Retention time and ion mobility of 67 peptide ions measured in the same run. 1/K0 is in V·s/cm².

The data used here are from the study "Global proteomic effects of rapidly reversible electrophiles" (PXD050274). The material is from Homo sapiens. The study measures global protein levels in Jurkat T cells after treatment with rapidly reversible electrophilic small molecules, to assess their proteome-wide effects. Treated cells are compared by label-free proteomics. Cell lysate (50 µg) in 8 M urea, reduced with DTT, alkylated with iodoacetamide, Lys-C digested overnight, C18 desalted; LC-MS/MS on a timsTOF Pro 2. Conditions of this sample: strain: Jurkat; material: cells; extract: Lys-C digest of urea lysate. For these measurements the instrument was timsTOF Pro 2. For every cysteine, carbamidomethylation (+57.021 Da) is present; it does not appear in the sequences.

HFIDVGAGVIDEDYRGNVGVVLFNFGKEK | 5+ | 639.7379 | 42.5 min | 0.946
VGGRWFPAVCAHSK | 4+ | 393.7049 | 25.7 min | 0.731
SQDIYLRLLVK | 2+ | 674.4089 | 36.2 min | 0.988
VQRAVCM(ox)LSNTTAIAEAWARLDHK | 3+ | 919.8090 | 36.2 min | 1.131
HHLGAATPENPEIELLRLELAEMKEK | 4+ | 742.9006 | 37.6 min | 0.983
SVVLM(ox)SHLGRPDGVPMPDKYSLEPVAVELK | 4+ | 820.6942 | 36.3 min | 1.082
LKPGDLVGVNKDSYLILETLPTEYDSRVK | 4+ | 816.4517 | 41.4 min | 1.035
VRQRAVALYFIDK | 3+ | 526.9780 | 29.0 min | 0.814
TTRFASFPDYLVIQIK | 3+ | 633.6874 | 42.3 min | 0.897
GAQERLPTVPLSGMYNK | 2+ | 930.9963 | 31.9 min | 1.123
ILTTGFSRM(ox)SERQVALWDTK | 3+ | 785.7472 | 31.0 min | 0.993
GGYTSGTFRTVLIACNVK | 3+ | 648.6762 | 32.2 min | 0.920
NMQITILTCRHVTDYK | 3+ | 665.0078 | 29.6 min | 0.897
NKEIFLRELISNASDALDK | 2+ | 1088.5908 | 41.1 min | 1.271
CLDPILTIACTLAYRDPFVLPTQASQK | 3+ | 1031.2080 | 54.7 min | 1.073
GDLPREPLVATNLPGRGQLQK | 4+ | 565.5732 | 29.1 min | 0.874
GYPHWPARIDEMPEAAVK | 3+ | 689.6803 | 31.9 min | 0.929
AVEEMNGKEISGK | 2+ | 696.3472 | 17.9 min | 0.978
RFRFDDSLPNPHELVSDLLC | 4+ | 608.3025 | 45.6 min | 0.794
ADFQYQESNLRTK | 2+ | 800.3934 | 22.6 min | 1.059
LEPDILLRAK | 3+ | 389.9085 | 30.5 min | 0.725
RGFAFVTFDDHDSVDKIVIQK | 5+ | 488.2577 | 35.7 min | 0.812
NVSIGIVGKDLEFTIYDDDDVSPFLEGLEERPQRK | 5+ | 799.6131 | 46.3 min | 0.986
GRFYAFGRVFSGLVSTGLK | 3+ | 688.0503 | 40.2 min | 0.959
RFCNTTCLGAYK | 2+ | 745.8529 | 22.5 min | 0.988
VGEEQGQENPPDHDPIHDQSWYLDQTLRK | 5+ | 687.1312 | 30.6 min | 0.950
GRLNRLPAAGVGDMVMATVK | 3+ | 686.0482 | 33.6 min | 0.934
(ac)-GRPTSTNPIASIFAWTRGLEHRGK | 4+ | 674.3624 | 43.9 min | 0.934
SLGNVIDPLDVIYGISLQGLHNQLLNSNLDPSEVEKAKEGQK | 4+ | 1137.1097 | 52.3 min | 1.158
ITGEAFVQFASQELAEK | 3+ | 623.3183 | 44.5 min | 0.867
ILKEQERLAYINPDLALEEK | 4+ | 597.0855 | 33.0 min | 0.901
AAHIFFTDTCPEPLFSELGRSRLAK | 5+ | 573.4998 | 38.3 min | 0.846
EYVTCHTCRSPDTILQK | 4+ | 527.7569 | 22.4 min | 0.861
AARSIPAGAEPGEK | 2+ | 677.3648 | 16.7 min | 0.925
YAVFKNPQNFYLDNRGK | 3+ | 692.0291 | 29.3 min | 0.942
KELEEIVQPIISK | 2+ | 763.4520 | 32.2 min | 1.017
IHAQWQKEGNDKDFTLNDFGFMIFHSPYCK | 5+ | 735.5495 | 41.2 min | 0.998
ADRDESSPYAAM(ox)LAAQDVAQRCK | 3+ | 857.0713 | 26.0 min | 1.076
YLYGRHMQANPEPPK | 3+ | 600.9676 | 20.1 min | 0.931
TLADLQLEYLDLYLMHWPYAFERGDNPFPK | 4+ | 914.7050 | 54.8 min | 1.073
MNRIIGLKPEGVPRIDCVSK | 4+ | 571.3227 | 28.6 min | 0.907
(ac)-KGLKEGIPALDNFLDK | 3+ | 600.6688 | 48.1 min | 0.882
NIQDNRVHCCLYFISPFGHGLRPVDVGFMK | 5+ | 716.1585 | 40.0 min | 0.980
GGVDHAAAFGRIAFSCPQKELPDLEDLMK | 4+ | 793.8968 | 41.5 min | 0.961
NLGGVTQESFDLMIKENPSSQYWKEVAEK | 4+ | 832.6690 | 41.1 min | 0.988
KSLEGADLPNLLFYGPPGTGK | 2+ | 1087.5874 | 41.0 min | 1.210
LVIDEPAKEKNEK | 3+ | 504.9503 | 17.9 min | 0.810
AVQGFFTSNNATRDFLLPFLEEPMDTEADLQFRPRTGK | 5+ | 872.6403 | 48.6 min | 1.035
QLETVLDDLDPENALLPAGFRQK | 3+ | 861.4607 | 45.9 min | 1.086
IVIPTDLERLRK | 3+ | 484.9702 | 30.3 min | 0.756
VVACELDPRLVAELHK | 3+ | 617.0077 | 32.3 min | 0.867
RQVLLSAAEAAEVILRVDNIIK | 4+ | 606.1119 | 49.4 min | 0.876
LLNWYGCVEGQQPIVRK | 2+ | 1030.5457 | 34.0 min | 1.220
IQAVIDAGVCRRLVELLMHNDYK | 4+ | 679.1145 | 43.7 min | 0.881
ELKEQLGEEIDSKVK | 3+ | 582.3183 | 25.9 min | 0.899
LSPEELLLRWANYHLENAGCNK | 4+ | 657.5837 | 46.2 min | 0.861
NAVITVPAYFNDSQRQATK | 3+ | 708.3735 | 32.0 min | 0.902
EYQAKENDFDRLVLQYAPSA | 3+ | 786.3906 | 39.7 min | 0.906
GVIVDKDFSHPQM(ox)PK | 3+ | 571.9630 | 22.0 min | 0.872
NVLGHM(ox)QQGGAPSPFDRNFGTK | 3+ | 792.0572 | 26.4 min | 0.981
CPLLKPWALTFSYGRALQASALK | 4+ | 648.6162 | 42.8 min | 0.977
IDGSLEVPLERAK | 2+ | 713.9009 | 28.6 min | 1.018
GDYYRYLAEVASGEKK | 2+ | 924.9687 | 31.8 min | 1.149
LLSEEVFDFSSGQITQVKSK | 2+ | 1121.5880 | 38.5 min | 1.271
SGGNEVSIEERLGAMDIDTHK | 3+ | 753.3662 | 31.2 min | 0.976
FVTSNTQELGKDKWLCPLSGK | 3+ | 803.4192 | 32.0 min | 1.014
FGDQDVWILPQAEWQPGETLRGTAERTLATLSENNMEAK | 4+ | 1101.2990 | 48.8 min | 1.065